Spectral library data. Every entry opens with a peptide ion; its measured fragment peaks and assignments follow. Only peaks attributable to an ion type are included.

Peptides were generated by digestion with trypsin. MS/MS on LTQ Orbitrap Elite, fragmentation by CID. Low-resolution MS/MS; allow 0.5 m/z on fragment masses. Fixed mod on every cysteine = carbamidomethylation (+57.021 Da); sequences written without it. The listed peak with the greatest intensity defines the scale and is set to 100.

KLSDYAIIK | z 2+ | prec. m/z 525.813
444.25	34	y4 or b4
607.41	41	y5
722.57	16	y6
791.47	30	b7
809.48	100	y7
810.49	15	y7 13C
904.52	27	b8
922.55	74	y8
923.58	14	y8 13C
Probability: 99%